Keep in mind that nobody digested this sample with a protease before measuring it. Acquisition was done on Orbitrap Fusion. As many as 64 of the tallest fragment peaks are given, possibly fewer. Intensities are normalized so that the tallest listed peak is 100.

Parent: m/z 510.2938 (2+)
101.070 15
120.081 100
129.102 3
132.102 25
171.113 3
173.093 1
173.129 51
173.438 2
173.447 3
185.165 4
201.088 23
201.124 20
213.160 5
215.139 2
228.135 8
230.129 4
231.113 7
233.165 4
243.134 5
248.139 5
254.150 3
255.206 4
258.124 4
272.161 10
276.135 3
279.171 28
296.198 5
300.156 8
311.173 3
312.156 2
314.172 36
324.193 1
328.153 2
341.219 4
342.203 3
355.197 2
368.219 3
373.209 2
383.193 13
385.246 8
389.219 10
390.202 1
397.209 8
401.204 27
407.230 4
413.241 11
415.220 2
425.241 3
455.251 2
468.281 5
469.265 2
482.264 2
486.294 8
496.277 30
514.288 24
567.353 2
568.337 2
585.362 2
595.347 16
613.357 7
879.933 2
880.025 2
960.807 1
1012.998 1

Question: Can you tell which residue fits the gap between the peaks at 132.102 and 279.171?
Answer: Delta = 147.069; match: phenylalanine (F) (residue mass 147.068).

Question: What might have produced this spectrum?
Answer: TVAELVQFL (0.95)

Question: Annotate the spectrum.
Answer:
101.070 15 immonium Q
120.081 100 immonium F
129.102 3 n/a
132.102 25 y1
171.113 3 int VA
173.093 1 int AE-CO
173.129 51 a2
173.438 2 n/a
173.447 3 n/a
185.165 4 int LV-CO
201.088 23 int AE
201.124 20 b2
213.160 5 int LV
215.139 2 int EL-CO
228.135 8 int VQ
230.129 4 n/a
231.113 7 n/a
233.165 4 n/a
243.134 5 int EL
248.139 5 int QF-CO
254.150 3 b3-H2O
255.206 4 n/a
258.124 4 n/a
272.161 10 b3
276.135 3 int QF
279.171 28 y2
296.198 5 n/a
300.156 8 int VAE
311.173 3 n/a
312.156 2 n/a
314.172 36 int AEL
324.193 1 int ELV-H2O
328.153 2 n/a
341.219 4 int LVQ
342.203 3 int ELV
355.197 2 n/a
368.219 3 n/a
373.209 2 a4
383.193 13 b4-H2O
385.246 8 n/a
389.219 10 y3-H2O
390.202 1 y3-NH3
397.209 8 n/a
401.204 27 b4
407.230 4 y3
413.241 11 int VAEL
415.220 2 n/a
425.241 3 n/a
455.251 2 n/a
468.281 5 n/a
469.265 2 n/a
482.264 2 n/a
486.294 8 a5
496.277 30 b5-H2O
514.288 24 b5
567.353 2 n/a
568.337 2 n/a
585.362 2 a6
595.347 16 b6-H2O
613.357 7 b6
879.933 2 n/a
880.025 2 n/a
960.807 1 n/a
1012.998 1 n/a

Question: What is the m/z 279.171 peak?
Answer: The signal at m/z 279.171 corresponds to y2, namely the last 2 residues (FL), charge 1+.

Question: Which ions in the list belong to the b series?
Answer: b2, b3, b4, b5 and b6.

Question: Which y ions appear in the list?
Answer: y1, y2 and y3.